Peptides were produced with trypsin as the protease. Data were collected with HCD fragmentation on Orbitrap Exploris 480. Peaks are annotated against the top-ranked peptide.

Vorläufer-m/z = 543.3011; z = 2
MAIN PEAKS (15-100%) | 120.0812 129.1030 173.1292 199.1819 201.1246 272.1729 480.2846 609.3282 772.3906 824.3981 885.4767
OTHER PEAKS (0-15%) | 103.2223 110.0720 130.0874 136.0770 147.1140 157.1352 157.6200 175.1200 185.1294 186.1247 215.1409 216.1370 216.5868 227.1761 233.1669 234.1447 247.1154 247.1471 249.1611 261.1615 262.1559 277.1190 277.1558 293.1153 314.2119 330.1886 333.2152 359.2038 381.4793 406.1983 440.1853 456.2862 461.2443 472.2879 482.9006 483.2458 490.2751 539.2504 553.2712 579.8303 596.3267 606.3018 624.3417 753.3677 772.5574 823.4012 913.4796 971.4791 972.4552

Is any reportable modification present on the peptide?
No.

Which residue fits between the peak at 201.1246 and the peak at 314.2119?
The peaks are 113.0873 apart, matching leucine or isoleucine (L/I) with residue mass 113.0841.

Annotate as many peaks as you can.
m/z 147.1140: y1
m/z 234.1447: y2
m/z 333.2152: y3
m/z 480.2846: y4
m/z 609.3282: y5
m/z 772.3906: y6
m/z 885.4767: y7
m/z 201.1246: b2
m/z 314.2119: b3
m/z 129.1030: y1-H2O
m/z 130.0874: y1-NH3
m/z 216.1370: y2-H2O
m/z 173.1292: a2
m/z 199.1819: int. LL-CO
m/z 227.1761: int. LL
m/z 247.1471: int. FV
m/z 249.1611: int. LY-CO
m/z 277.1190: int. EF
m/z 277.1558: int. LY
m/z 293.1153: int. YE
m/z 406.1983: int. LYE
m/z 440.1853: int. YEF
m/z 539.2504: int. YEFV
m/z 553.2712: int. LYEF
m/z 120.0812: imm F
m/z 136.0770: imm Y

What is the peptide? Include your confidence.
SLLYEFVSK
Chance of being right: 0.99

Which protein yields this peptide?
CRISPR-associated protein TM1802 (DEACI_0127, A0A8S0Y048), residues 506 to 514.

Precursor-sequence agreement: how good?
Taking 543.2975 as the calculated m/z, the error equals +6.6 ppm.

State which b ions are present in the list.
b2 and b3.